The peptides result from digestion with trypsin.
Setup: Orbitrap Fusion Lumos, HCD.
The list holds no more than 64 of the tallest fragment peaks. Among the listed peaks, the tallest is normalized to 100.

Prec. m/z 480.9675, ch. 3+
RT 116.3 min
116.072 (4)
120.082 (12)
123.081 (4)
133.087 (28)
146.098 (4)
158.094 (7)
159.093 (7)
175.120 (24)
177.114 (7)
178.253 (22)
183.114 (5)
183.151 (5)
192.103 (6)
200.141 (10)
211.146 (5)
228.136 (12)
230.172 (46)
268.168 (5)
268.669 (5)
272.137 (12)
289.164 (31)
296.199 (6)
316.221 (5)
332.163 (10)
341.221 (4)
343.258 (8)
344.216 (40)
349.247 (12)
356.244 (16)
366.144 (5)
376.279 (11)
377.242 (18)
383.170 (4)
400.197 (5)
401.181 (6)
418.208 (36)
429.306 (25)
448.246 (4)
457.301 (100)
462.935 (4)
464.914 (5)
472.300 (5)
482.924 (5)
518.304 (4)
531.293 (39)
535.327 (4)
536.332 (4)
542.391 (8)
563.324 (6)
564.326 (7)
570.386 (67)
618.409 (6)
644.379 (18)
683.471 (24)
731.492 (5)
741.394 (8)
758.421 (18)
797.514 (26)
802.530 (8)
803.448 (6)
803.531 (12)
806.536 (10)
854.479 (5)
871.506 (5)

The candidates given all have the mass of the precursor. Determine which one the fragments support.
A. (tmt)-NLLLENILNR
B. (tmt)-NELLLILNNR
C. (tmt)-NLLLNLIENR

Result: C, (tmt)-NLLLNLIENR. Matched ions (b and y): 8 for A, 3 for B and 12 for C.

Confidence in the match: high, 99%
Peak identities:
y1-NH3 158.09
y1 175.12
internal LN-CO 200.14
internal LN 228.14
tag ion 230.17
y2-NH3 272.14
y2 289.16
a1 316.22
internal LLN 341.22
b1 344.22
y3-H2O 400.20
y3-NH3 401.18
y3 418.21
a2 429.31
b2 457.30
y4 531.29
a3 542.39
b3 570.39
y5 644.38
b4 683.47
y6-NH3 741.39
y6 758.42
b5 797.51
y7-NH3 854.48
y7 871.51